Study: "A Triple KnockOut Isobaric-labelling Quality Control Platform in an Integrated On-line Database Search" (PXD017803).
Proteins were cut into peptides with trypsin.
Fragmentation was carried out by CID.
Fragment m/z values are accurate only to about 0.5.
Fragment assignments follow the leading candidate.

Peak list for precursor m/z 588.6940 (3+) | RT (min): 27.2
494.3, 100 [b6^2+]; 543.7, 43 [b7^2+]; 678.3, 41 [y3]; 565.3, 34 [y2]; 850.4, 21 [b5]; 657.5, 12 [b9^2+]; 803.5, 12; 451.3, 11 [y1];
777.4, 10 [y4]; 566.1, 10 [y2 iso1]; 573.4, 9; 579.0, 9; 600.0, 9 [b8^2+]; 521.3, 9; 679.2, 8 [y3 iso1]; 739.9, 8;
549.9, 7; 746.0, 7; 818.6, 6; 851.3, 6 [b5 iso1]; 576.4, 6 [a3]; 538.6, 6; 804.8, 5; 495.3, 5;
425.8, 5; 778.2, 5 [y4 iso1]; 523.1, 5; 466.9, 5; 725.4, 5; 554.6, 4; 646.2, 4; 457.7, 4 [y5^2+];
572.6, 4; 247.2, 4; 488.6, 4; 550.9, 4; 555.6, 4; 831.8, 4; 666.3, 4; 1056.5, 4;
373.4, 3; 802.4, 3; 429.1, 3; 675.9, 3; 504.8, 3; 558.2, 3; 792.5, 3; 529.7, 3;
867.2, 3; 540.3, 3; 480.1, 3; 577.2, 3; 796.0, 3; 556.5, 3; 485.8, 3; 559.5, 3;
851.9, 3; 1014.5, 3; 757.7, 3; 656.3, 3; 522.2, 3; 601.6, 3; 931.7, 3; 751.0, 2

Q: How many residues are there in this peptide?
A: It contains 10 residues.

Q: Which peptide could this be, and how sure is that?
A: (+304.21)-EGLFVHVLNK(+304.21), 99%

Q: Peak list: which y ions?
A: y1, y2, y3, y4 and y5.

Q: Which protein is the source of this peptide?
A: Vacuolar membrane-associated protein IML1 (IML1, P47170), residues 1250 to 1259.

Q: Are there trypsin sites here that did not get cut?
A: None present.

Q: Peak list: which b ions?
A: b5, b6, b7, b8 and b9.